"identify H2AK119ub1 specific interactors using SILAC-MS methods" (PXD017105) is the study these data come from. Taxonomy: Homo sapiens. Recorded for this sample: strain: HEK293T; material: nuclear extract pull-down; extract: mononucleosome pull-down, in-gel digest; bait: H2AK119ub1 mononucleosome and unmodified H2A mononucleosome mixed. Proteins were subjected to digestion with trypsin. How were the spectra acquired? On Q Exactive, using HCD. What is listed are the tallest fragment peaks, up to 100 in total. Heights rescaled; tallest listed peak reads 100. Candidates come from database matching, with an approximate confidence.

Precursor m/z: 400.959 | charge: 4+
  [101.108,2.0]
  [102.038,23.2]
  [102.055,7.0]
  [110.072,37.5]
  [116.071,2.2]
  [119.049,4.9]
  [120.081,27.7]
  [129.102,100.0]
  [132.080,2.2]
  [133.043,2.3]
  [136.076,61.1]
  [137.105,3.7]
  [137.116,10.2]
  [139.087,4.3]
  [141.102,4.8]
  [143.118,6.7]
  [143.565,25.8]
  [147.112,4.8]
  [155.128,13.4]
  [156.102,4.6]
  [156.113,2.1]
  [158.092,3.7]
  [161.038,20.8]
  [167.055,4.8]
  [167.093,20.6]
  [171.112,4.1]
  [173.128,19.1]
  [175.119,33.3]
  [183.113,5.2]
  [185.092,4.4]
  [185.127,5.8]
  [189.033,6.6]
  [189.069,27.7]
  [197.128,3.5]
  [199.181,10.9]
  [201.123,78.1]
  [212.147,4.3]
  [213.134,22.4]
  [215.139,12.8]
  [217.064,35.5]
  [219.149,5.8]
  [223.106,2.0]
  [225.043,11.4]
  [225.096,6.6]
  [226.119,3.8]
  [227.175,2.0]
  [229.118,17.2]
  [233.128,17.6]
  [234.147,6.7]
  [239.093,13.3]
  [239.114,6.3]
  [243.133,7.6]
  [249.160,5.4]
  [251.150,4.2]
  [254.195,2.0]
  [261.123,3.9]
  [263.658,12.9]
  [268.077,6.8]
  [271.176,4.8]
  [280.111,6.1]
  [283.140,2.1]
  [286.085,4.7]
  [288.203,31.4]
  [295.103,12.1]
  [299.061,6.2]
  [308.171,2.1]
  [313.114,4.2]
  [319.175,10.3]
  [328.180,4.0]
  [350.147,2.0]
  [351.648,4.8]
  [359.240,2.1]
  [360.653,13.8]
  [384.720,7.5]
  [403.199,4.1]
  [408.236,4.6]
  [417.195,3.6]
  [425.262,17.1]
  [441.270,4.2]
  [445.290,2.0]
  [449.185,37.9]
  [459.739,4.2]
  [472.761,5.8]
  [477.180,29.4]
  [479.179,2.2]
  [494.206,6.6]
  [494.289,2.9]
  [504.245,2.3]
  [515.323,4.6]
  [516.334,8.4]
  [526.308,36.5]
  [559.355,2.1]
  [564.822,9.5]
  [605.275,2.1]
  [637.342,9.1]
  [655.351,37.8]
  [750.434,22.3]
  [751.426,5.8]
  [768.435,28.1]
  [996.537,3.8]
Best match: M[Oxidation]S[Dehydrated]PYKDILETHLR 0.80; alternatively M[Oxidation]SPYKD[Dehydrated]ILETHLR 0.05
Protein's organism: Homo sapiens | Neutral mass: 1599.807 Da
Peak annotations (top candidate):
y1	175.119
y2	288.203
y3	425.262
y3^2	213.134
y4	526.308
y4^2	263.658
y5	655.351
y5^2	328.180
y6	768.435
y6^2	384.720
y8	996.537
b2	217.064
b4	477.180
b5	605.275
b6^2	360.653
b7^2	417.195
y1-NH3	158.092
y2-NH3	271.176
y3-NH3	408.236
y5-H2O	637.342
y5-H2O^2	319.175
b6-H2O^2	351.648
a2	189.069
a4	449.185
IL-CO internal	199.181
DI-CO internal	201.123
LE-CO internal	215.139
IL internal	227.175
DI internal	229.118
PY-CO internal	233.128
TH internal	239.114
LE internal	243.133
HL internal	251.150
PY internal	261.123
PYKD internal	504.245
K immonium	101.108
E immonium	102.055
H immonium	110.072
Y immonium	136.076